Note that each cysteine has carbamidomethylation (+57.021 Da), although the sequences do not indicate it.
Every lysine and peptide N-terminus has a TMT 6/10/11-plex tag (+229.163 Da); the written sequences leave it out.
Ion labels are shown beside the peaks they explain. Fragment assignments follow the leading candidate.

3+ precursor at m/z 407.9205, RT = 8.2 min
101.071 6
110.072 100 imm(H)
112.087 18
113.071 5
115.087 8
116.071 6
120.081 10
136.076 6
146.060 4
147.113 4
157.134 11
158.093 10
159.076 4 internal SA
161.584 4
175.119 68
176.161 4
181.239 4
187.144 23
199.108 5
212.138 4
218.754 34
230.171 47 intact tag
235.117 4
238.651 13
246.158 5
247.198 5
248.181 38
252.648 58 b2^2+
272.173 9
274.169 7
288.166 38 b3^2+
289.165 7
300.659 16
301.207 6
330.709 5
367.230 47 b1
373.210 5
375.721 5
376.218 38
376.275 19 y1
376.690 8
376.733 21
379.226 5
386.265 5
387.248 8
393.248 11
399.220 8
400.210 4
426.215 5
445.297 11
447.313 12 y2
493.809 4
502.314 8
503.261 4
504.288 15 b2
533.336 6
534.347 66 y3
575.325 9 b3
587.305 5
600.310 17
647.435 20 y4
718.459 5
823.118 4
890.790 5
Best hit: HHAISAK
Conf.: 0.99
PTMs: only the fixed ones
Formula: C49[13C]8H94N14[15N]2O13
Intensity explained: 45%
Cleavages seen: 6 of 6
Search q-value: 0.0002
Residues whose order the peaks leave open: none

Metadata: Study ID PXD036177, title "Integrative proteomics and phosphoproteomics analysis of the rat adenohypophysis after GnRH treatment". In terms of species, the sample is from Rattus norvegicus. Conditions of this sample: material: adenohypophysis; multiplexed conditions: negative control and GnRH (gonadorelin) treated. The enzyme used for digestion was trypsin. Instrument: Q Exactive HF, HCD.